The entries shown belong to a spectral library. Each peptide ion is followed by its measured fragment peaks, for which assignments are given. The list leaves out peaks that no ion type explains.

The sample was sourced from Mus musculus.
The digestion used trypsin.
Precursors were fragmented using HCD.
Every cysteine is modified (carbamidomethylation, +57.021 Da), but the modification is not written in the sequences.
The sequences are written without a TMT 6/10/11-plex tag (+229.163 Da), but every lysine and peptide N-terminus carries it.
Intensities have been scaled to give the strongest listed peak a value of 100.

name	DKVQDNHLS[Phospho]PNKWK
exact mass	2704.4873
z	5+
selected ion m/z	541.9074
mass/charge           relative abundance %  ion
110.072               100                   imm. H
230.171               36                    whole tag
252.110               5                     int. NH
345.197               4                     b1
351.732               9                     b2^2
376.277               17                    y1
401.266               5                     b3^2
460.313               5                     y3^2
465.297               4                     b4^2
517.333               9                     y4^2
522.311               5                     precursor-H3PO4^5
522.512               4                     precursor-H3PO4^5 13C
522.810               58                    b5^2
562.356               13                    y2
565.864               38                    y5^2
571.324               3                     b6-NH3^2
579.832               61                    b6^2
600.368               16                    y6-H3PO4^2
639.846               10                    b7-NH3^2
656.912               19                    y7-H3PO4^2
Confidence: 99%